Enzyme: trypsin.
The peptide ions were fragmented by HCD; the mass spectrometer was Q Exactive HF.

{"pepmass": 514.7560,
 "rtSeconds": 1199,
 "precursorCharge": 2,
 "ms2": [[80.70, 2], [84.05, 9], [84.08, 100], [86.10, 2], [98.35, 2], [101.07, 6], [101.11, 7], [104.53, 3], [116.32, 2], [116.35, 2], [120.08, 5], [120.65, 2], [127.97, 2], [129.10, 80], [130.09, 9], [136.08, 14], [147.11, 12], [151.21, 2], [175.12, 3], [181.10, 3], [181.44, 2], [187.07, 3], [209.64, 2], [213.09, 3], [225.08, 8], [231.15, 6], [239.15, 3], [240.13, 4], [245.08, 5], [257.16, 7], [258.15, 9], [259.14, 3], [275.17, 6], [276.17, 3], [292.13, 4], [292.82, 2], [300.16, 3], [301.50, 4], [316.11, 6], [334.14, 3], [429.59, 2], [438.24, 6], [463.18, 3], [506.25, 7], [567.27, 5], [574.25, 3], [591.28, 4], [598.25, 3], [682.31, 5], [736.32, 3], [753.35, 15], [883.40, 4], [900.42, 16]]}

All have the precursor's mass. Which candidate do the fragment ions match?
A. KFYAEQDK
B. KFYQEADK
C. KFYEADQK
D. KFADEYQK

KFADEYQK, listed as D.

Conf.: 99%
Assigned peaks:
84.08  Imm-K-NH3
129.10  y1-H2O
900.42  y7
753.35  y6
136.08  Imm-Y
147.11  y1
130.09  y1-NH3
258.15  y2-NH3
84.05  Imm-E-H2O
101.11  a1
506.25  prec-NH3²⁺
275.17  y2
316.11  int ADE
101.07  Imm-Q
438.24  y3
567.27  y4
120.08  Imm-F
682.31  y5
883.40  y7-NH3
591.28  b5
463.18  int FADE
736.32  y6-NH3
276.17  b2
259.14  b2-NH3
334.14  int FAD
574.25  b5-NH3